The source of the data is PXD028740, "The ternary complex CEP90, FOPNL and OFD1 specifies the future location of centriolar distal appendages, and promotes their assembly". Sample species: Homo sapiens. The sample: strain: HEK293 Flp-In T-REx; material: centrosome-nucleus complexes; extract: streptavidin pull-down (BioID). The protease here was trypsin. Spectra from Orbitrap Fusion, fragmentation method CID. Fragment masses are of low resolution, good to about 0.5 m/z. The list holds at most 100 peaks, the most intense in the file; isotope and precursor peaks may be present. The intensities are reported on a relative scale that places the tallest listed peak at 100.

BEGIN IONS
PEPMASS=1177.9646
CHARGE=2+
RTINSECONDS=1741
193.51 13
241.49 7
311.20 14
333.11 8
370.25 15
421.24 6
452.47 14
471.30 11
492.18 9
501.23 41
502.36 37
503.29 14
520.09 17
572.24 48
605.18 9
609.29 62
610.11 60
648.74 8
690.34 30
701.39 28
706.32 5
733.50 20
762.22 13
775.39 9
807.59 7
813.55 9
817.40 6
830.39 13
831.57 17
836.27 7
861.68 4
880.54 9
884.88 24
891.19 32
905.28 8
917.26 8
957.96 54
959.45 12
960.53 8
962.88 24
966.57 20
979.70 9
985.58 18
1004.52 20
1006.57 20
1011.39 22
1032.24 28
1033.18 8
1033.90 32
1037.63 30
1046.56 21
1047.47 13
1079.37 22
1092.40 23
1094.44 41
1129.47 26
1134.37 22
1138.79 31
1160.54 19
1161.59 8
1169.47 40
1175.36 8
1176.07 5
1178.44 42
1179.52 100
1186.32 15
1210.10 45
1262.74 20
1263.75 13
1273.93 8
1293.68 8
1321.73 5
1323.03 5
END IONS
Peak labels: 333.11 y_3; 501.23 y_5; 572.24 y_6; 701.39 y_7; 830.39 y_8; 959.45 y_9; 1046.56 y_10; 1175.36 y_11; 1262.74 y_12; 370.25 b_3-18; 960.53 y_9 isotope; 1047.47 y_10 isotope; 1263.75 y_12 isotope
Match: EEESESSEEGSESEEEAPAGTR
Confidence: 0.90
Modified residues: none
Molecular formula: C90H139N25O49
Monoisotopic mass: 2353.9153 Da
Species: Homo sapiens